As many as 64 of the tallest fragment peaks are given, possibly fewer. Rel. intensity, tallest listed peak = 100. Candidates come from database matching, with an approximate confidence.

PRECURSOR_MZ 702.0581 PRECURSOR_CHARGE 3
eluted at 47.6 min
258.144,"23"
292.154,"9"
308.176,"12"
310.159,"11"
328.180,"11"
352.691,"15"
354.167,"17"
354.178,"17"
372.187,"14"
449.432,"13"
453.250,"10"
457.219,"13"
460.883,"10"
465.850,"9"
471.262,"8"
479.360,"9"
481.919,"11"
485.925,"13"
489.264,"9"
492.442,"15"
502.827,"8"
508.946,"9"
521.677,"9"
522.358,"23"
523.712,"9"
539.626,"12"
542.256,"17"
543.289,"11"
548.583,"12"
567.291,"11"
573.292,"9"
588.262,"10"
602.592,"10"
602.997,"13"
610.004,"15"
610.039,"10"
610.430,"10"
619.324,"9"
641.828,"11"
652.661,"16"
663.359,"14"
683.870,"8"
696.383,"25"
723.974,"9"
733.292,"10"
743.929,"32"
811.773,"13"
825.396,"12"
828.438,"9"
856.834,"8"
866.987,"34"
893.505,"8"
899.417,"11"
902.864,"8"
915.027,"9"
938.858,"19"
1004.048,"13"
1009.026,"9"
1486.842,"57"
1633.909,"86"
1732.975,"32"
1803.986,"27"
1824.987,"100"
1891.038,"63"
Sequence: VNSAVFPGLQGGPLEHVIAAK
Match confidence: 90%
Calculated mass: 2103.1477 Da; Precursor mass error: +2.3 ppm; Intensity explained: 40%; Bonds covered: 5 of 20; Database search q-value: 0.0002; From protein: Serine hydroxymethyltransferase (glyA, Q9A8J6); Residues: 258-278; Species: Caulobacter vibrioides; Precursor neutral mass: 2103.152 Da; Stretches of unproven order: V1-N2, P7-K21
What each peak is:
1633.909 y_16
1891.038 y_19
1486.842 y_15
866.987 y_17²⁺
743.929 y_15²⁺
1732.975 y_17
1803.986 y_18
696.383 precursor-NH3³⁺
258.144 internal SAV
354.178 b_4-H2O
372.187 b_4
453.250 b_5-H2O
893.505 y_18-H2O²⁺
471.262 b_5

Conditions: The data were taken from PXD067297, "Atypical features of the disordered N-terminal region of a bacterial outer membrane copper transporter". Organism(s): Caulobacter vibrioides NA1000. Enzymatic digestion was performed using trypsin. Spectra were acquired on timsTOF Pro.